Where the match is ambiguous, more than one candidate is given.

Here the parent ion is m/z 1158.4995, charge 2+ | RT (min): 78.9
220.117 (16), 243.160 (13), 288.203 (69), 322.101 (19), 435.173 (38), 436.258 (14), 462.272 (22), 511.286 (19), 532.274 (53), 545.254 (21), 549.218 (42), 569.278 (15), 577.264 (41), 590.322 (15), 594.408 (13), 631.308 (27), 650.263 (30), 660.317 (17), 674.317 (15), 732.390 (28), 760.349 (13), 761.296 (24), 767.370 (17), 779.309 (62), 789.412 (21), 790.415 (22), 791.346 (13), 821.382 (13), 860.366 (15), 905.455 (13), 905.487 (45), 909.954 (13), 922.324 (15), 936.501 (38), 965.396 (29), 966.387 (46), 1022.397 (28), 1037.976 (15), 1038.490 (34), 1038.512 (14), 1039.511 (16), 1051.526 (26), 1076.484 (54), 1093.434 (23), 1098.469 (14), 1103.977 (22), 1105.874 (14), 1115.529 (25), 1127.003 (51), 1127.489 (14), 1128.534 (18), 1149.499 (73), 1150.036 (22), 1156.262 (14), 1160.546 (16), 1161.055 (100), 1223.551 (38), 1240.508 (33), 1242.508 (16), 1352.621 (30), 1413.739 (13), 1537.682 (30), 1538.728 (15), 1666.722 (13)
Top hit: M[Oxidation]C[Propionamide]INTEWGAFGDDGSLEDIR [very strong]
Mods: oxidation on M1 and propionamide on C2 | Elemental formula: C97H146N26O36S2 | Calculated monoisotopic mass: 2314.9834 Da | Error: +0.4 ppm | Share of listed intensity explained: 41% | Backbone bonds with an ion: 12 of 19 | Source protein: Hexokinase-1 (HK1, P19367) | Residues: 255-274 | Taxon: Homo sapiens | Neutral mass: 2314.984 Da
Matched peaks: y2 (288.203) | b3 (435.173) | y4 (532.274) | b4 (549.218) | b5 (650.263) | y6 (732.390) | y14-18^2+ (760.349) | b6-18 (761.296) | b6 (779.309) | y7 (789.412) | b7 (965.396) | b8 (1022.397) | y10 (1076.484) | b9 (1093.434) | parent-18^2+ (1149.499) | y11 (1223.551) | b10 (1240.508) | y14 (1537.682) | y15 (1666.722)

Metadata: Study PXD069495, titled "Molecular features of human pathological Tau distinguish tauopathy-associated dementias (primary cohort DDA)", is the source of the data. The material is from Homo sapiens. Experimental condition: material: cerebral cortex; clinical group: chronic traumatic encephalopathy; extract: sarkosyl-insoluble fraction. The peptides come from proteins digested with trypsin. Measurements were performed with timsTOF Pro as the instrument.